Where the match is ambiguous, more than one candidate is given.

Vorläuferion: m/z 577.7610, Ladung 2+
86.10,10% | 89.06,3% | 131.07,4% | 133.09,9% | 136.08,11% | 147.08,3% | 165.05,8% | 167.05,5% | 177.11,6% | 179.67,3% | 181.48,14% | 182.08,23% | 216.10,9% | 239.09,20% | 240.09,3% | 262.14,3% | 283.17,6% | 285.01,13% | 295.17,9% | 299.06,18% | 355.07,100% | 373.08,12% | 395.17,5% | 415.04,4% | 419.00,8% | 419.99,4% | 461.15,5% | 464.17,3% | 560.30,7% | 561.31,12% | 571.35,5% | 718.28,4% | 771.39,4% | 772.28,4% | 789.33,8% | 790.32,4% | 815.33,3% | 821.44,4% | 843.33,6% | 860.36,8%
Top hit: SQIC(cam)DNAALY
Confidence in the match: confident
Next best: n/a
Modifications: carbamidomethylation on C4
Share of listed intensity explained: 24%
Protein's organism: Homo sapiens
Specificity: one end was not made by the enzyme
Peak labels: 86.10 (immonium L/I); 136.08 (immonium Y); 182.08 (y1); 216.10 (b2); 295.17 (y2); 718.28 (b6); 772.28 (b7-NH3); 789.33 (b7); 843.33 (b8-NH3); 860.36 (b8)

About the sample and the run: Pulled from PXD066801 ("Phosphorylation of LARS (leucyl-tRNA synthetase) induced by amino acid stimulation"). Sample species: Homo sapiens. The sample: strain: HEK293T; material: cells; genotype: overexpression of FLAG-tagged LARS; extract: anti-FLAG affinity purification, in-gel digest of LARS band. Digestion: trypsin. Analysis was carried out on Orbitrap Eclipse.